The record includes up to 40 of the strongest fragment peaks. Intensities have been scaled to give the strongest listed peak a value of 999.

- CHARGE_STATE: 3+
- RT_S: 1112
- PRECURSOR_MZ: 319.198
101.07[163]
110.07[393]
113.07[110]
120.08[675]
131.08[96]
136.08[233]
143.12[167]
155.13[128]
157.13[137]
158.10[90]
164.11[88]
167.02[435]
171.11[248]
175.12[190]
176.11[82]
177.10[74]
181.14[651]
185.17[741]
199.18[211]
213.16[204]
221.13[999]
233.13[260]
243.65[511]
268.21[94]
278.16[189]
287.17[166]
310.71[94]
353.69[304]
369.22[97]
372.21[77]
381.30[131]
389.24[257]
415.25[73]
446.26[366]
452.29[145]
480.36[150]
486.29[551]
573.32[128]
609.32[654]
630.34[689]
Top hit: VILGSPAHR[Label:13C(6)] (secure)
Modified residues: a heavy SILAC label on R9
Calculated monoisotopic mass: 954.5706 Da
Matched intensity: 46%
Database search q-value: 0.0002
Protein: Serine protease HTRA2, mitochondrial (HTRA2, O43464)
Location: 396-404
Protein's organism: Homo sapiens
Neutral mass: 954.572 Da
Matched peaks:
m/z 181.14: y_1
m/z 389.24: y_3
m/z 486.29: y_4
m/z 243.65: y_4++
m/z 573.32: y_5
m/z 287.17: y_5++
m/z 630.34: y_6
m/z 372.21: y_7++
m/z 213.16: b_2
m/z 164.11: y_1-NH3
m/z 278.16: y_5-H2O++
m/z 185.17: a_2
m/z 143.12: LG-CO internal
m/z 171.11: LG internal
m/z 110.07: imm. H

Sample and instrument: The material is from Homo sapiens. Sample conditions: strain: SNU-16; material: cells; health: stomach cancer; fraction: fraction 6. The protease here was trypsin. The mass spectrometer used was Q Exactive, with HCD as the fragmentation method.